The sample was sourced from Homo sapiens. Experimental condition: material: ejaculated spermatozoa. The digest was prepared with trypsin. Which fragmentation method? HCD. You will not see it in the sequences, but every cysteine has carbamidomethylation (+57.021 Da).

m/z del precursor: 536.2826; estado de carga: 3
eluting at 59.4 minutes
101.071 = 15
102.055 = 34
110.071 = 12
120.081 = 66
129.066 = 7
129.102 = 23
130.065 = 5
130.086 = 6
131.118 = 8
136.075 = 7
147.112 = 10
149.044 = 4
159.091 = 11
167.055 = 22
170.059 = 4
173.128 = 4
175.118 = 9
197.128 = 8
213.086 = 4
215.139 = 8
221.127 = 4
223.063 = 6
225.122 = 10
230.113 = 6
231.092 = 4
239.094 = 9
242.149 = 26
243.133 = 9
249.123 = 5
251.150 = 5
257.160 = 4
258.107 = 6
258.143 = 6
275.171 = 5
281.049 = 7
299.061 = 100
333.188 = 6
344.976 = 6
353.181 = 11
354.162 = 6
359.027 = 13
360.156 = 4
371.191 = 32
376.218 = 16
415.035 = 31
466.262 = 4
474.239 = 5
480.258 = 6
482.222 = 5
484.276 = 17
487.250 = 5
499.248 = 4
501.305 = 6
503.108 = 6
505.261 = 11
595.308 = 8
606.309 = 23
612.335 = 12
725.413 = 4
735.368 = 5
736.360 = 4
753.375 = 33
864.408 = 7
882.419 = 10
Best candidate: LQELQLEFTETQK
Posterior probability: 99%
PTMs: none | Chemical formula: C71H115N17O25 | Theoretical neutral mass: 1605.8250 Da | Protein match: Polyamine-modulated factor 1-binding protein 1 (PMFBP1, Q8TBY8) | Measured neutral mass: 1605.826 Da | Order not fixed by the main ion series: L1-Q2
Marked peaks: [(101.071, "imm Q"), (102.055, "imm E"), (120.081, "imm F"), (129.102, "y1-H2O"), (130.086, "y1-NH3"), (147.112, "y1"), (215.139, "internal EL-CO"), (221.127, "internal FT-CO"), (225.122, "b2-NH3"), (230.113, "internal TQ"), (242.149, "b2"), (243.133, "internal EL"), (249.123, "internal FT"), (257.160, "y2-H2O"), (258.107, "internal QE"), (258.143, "y2-NH3"), (275.171, "y2"), (353.181, "b3-H2O"), (354.162, "b3-NH3"), (371.191, "b3"), (376.218, "y3"), (466.262, "b4-H2O"), (484.276, "b4"), (487.250, "y4-H2O"), (499.248, "internal QELQ"), (505.261, "y4"), (595.308, "b5-NH3"), (606.309, "y5"), (612.335, "b5"), (725.413, "b6"), (735.368, "y6-H2O"), (753.375, "y6"), (864.408, "y7-H2O"), (882.419, "y7")]